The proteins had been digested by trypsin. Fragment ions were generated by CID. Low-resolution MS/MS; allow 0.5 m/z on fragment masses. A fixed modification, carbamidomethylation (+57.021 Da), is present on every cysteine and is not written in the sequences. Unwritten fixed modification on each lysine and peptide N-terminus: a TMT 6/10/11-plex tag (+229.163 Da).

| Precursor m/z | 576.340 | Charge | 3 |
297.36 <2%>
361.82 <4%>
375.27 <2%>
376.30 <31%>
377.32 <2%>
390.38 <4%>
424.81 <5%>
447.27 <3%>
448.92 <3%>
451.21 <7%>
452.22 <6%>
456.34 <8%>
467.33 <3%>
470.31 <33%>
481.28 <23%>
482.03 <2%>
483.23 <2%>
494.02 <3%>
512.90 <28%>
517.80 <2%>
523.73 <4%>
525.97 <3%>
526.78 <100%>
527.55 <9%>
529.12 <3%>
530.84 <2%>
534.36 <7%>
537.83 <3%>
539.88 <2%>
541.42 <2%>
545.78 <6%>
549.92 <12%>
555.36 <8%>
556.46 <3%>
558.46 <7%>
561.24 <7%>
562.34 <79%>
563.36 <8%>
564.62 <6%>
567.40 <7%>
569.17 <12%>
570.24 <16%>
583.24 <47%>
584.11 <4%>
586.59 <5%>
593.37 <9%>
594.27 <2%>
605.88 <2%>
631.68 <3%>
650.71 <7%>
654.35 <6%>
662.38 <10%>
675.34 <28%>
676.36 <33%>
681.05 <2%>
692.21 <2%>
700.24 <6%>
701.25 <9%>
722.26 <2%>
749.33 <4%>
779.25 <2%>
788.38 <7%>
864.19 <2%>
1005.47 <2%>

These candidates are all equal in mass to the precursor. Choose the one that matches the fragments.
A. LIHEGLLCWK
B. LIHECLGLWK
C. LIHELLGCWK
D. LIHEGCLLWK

D; LIHEGCLLWK. The b and y ions that match come to 14 for A, 13 for B, 13 for C and 17 for D.

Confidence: secure
Identified fragments: 376.30 y1 | 377.32 y1 isotope | 390.38 b5^2 | 456.34 b2 | 470.31 b6^2 | 526.78 b7^2 | 562.34 y2 | 563.36 y2 isotope | 570.24 precursor-18^3 | 583.24 b8^2 | 593.37 b3 | 594.27 b3 isotope | 675.34 y3 | 676.36 b9^2 | 1005.47 y6